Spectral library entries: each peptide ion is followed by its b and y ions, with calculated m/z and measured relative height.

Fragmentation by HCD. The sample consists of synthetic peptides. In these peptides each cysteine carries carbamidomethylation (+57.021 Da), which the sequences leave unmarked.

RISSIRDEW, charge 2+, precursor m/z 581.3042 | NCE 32
205.097; 394 [y1] / 270.192; 40 [b2] / 303.138; 23 [y4++] / 357.224; 298 [b3] / 403.196; 33 [y6++] / 414.738; 999 [b7++] / 444.257; 130 [b4] / 479.259; 662 [b8++] / 557.341; 235 [b5] / 605.268; 54 [y4] /
718.352; 64 [y5] / 805.384; 72 [y6] / 892.416; 435 [y7] / 1005.500; 370 [y8]

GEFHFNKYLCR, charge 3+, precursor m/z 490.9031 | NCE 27
175.119; 235 [y1] / 187.071; 378 [b2] / 306.152; 271 [y4++] / 335.150; 290 [y2] / 370.200; 161 [y5++] / 427.221; 170 [y6++] / 430.706; 53 [b7++] / 448.234; 974 [y3] / 471.199; 102 [b4] / 500.755; 445 [y7++] /
512.238; 212 [b8++] / 569.285; 846 [y8++] / 611.297; 819 [y4] / 642.819; 999 [y9++] / 732.310; 116 [b6] / 860.405; 86 [b7] / 1000.503; 72 [y7]

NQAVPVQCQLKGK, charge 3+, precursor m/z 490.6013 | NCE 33
147.113; 90 [y1] / 204.134; 136 [y2] / 243.109; 208 [b2] / 314.146; 147 [b3] / 332.229; 74 [y3] / 367.205; 13 [y6++] / 431.234; 44 [y7++] / 445.313; 48 [y4] / 480.768; 68 [y8++] / 510.267; 21 [b5] /
529.295; 999 [y9++] / 573.372; 43 [y5] / 578.829; 165 [y10++] / 614.348; 27 [y11++] / 733.403; 157 [y6] / 861.461; 195 [y7] / 960.530; 84 [y8] / 1057.582; 131 [y9]

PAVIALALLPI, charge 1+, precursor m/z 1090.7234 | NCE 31
169.097; 53 [b2] / 229.155; 68 [y2] / 268.166; 281 [b3] / 381.250; 216 [b4] / 452.287; 378 [b5] / 565.371; 301 [b6] / 636.408; 999 [b7] / 749.492; 414 [b8]

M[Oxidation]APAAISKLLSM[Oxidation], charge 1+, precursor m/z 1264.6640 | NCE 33
166.053; 313 [y1] / 219.080; 321 [b2] / 387.170; 442 [b4] / 458.207; 999 [b5] / 571.291; 879 [b6] / 607.348; 482 [y5] / 658.323; 198 [b7] / 694.380; 659 [y6] / 786.418; 252 [b8] / 878.502; 188 [y8] /
899.502; 785 [b9] / 1012.586; 354 [b10] / 1046.591; 358 [y10] / 1099.618; 193 [b11]